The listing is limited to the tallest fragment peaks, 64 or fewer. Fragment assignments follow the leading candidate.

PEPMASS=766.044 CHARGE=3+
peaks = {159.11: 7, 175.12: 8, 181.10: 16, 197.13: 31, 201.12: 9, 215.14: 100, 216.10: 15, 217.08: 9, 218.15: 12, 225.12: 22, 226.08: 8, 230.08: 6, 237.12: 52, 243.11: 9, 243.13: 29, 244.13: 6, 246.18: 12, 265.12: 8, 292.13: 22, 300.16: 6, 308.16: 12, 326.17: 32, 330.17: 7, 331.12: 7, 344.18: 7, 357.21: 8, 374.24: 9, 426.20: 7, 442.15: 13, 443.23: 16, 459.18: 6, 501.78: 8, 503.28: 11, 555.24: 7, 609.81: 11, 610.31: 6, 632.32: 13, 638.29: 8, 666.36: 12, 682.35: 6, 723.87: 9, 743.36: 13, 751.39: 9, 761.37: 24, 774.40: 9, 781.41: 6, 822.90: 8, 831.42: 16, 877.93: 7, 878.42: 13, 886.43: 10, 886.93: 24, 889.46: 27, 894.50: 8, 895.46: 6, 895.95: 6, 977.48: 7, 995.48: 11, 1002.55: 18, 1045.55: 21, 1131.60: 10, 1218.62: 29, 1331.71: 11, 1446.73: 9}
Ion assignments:
ion	m/z
y2 +VK	246.18
y3 +Q	374.24
y4 +E	503.28
y5 +E	632.32
y6 +E	761.37
y7 +K	889.46
y8 +I	1002.55
y8++	501.78
y9 +E	1131.60
y10 +S	1218.62
y10++	609.81
y11 +L	1331.71
y11++	666.36
y12 +D	1446.73
y12++	723.87
y13++ +T	774.40
y14++ +N	831.42
b2 +EL	243.13
b3 +T	344.18
y3-NH3	357.21
y6-H2O	743.36
y14-NH3++	822.90
y15-H2O++	886.43
y15-NH3++	886.93
b2-H2O	225.12
b3-H2O	326.17
a2	215.14
internal-LS	201.12
internal-NT	216.10
internal-TD	217.08
internal-TY-CO	237.12
internal-QN	243.11
internal-TY	265.12
internal-YQ	292.13
internal-TDL	330.17
internal-NTD	331.12
internal-QNTD	459.18
ID: ELTYQNTDLSEIKEEEQVK (0.99)
Mods: none; Elemental formula: C98H158N24O39; Calculated mass: 2295.1118 Da; Intensity explained: 70%; Bonds covered: 15 of 18; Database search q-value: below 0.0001; From protein: Leucine-rich repeat flightless-interacting protein 1 (LRRFIP1, Q32MZ4); Location: 594-612; Organism: Homo sapiens

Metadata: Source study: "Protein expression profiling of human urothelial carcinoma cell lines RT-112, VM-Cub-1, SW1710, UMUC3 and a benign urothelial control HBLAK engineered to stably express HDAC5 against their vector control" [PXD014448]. The sample is from Homo sapiens. Peptides were produced with trypsin as the protease. MS instrument: Q Exactive | fragmentation: HCD.